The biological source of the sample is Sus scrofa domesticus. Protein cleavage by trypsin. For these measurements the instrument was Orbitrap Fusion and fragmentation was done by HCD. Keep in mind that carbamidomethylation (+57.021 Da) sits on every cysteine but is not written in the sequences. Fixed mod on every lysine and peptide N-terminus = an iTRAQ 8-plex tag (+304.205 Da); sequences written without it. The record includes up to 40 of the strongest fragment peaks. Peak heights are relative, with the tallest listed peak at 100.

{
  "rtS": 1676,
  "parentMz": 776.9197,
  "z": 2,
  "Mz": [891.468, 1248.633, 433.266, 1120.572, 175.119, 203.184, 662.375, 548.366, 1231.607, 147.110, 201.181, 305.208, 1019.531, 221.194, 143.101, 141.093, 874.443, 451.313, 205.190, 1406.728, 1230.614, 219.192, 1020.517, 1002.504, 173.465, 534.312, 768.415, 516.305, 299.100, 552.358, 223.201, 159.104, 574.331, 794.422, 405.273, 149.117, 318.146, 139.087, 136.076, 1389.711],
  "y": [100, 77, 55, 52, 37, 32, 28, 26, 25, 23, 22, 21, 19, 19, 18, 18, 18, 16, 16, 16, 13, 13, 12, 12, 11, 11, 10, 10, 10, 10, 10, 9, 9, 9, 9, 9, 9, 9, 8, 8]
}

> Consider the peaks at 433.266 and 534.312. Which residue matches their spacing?
The gap equals 101.046 and corresponds to threonine (T), which has a residue mass of 101.048.

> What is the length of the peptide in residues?
Residues: 11.

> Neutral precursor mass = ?
1551.825 Da, which is the difference m/z − 1.00728 multiplied by 2.

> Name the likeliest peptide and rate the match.
1. QTQPGYANTLR (0.99)

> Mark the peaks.
175.12 (y1), 574.33 (y5), 794.42 (y7), 891.47 (y8), 1019.53 (y9), 1120.57 (y10), 433.27 (b1), 534.31 (b2), 662.38 (b3), 874.44 (y8-17), 1002.50 (y9-17), 516.31 (b2-18), 1248.63 (b9-17), 405.27 (a1), 768.42 (prec-17^2+), 318.15 (internal PGY), 136.08 (imm Y)

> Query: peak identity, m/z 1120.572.
What appears at m/z 1120.572 is y10, namely the last 10 residues (TQPGYANTLR), charge 1+.

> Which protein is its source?
Solute carrier family 25 member 3 (SLC25A3, A0A287BGP7), residues 236 to 246 (not unique: other genes encoding it, 6).